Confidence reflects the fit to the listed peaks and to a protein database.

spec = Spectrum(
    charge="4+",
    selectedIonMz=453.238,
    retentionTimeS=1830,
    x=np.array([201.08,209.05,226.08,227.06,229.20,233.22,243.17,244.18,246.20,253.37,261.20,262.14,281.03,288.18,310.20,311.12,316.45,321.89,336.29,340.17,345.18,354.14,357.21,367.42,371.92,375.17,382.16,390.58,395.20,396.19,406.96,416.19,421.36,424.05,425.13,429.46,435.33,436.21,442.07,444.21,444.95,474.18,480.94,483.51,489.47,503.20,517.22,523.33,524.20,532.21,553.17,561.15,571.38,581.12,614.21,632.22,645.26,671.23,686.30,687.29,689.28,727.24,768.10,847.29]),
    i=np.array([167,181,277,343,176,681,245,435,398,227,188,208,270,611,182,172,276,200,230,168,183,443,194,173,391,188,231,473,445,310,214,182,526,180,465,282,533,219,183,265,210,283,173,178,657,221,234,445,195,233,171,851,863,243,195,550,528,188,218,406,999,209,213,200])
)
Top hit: DQTPAHLSLSQELKDK, secure, 99%
PTMs: none | Cleavages seen: 6 of 15 | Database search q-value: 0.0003 | Protein match: Iron-sulfur cluster assembly protein SufD (sufD, O32165) | Location: 97-112 | Protein's organism: Bacillus subtilis | Neutral mass: 1808.923 Da
Ion assignments: b2-H2O = 226.08, b2 = 244.18, y2 = 262.14, b3 = 345.18, b4 = 442.07, y8²⁺ = 480.94, y13³⁺ = 489.47, y4 = 503.20, y14³⁺ = 523.33, y10²⁺ or b11-H2O²⁺ = 581.12

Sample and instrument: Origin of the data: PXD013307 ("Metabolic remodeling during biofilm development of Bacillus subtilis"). The sample originates from Bacillus subtilis subsp. subtilis NCIB 3610 = ATCC 6051 = DSM 10. Sample conditions: strain: NCIB 3610; material: pellicle biofilm cells; time: 28 h. Proteins were digested with trypsin. The data were collected using HCD fragmentation. Expect fragment mass errors of up to 0.5 m/z.